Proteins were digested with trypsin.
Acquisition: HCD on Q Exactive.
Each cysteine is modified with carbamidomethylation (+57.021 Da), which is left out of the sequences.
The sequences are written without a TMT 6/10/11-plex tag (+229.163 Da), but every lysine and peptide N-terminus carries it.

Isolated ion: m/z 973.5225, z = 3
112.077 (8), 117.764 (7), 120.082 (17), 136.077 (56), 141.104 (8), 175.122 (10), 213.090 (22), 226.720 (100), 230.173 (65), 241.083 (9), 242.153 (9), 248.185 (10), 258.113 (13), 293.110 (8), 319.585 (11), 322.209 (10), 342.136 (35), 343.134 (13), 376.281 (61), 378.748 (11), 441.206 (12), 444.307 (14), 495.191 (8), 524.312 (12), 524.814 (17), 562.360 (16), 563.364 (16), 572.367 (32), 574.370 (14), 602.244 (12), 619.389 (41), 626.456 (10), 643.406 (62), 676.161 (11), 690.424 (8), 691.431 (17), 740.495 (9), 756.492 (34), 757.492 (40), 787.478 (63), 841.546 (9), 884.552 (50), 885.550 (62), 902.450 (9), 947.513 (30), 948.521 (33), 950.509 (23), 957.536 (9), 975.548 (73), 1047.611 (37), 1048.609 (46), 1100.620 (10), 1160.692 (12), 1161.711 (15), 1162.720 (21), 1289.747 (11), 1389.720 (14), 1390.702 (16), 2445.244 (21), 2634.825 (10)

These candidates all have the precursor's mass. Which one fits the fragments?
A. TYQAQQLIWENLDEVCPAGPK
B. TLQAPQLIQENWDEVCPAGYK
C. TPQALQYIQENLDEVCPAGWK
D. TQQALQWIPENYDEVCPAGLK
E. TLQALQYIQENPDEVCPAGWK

It's E: TLQALQYIQENPDEVCPAGWK. Matching the b and y ions to the spectrum gives 2 for A, 4 for B, 6 for C, 1 for D and 13 for E.

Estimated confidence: 0.99
Annotated peaks: cleaved tag at 230.173 | y5 at 787.478 | b4 at 643.406 | y1 at 376.281 | Imm-Y at 136.077 | b6 at 884.552 | b7 iso1 at 1048.609 | y3 at 619.389 | b7 at 1047.611 | internal PDE at 342.136 | b5 at 756.492 | y6 iso1 at 948.521 | b3 at 572.367 | y6 at 947.513 | y2 at 562.360 | b8 iso1 at 1161.711 | b2 at 444.307 | internal PDE iso1 at 343.134 | internal PDEV at 441.206 | b8 at 1160.692 | y4 at 690.424